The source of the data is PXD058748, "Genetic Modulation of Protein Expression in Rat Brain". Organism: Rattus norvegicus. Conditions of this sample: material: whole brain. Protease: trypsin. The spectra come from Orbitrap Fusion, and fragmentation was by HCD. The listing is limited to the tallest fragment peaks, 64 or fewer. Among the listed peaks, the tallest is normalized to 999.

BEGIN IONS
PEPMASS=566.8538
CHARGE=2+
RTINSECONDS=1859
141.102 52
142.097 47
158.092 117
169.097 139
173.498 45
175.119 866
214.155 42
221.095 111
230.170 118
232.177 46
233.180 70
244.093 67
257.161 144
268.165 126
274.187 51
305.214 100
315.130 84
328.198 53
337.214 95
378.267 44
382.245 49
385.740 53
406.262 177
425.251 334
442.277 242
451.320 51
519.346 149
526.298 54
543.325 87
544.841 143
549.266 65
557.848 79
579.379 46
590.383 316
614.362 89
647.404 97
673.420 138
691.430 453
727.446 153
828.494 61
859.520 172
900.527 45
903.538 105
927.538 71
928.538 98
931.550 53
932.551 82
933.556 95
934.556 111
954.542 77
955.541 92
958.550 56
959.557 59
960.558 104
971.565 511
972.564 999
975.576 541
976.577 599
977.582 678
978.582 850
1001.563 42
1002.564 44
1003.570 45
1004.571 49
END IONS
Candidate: [TMTpro]-TLATPAVR (confidence 0.99)
Calculated monoisotopic mass: 1131.6936 Da | Error: -0.5 ppm | Explained intensity: 36% | Neutral mass: 1131.693 Da | Residues the ladder does not order: P5-A6
Assignments: 158.092 (y(1)-NH3), 175.119 (y(1)), 257.161 (y(2)-NH3), 268.165 (int PAV), 274.187 (y(2)), 305.214 (whole tag), 328.198 (y(3)-NH3), 378.267 (a(1)), 406.262 (b(1)), 425.251 (y(4)-NH3), 442.277 (y(4)), 519.346 (b(2)), 526.298 (y(5)-NH3), 543.325 (y(5)), 557.848 (precursor-H2O(2+)), 590.383 (b(3)), 614.362 (y(6)), 673.420 (b(4)-H2O), 691.430 (b(4)), 727.446 (y(7)), 859.520 (b(6))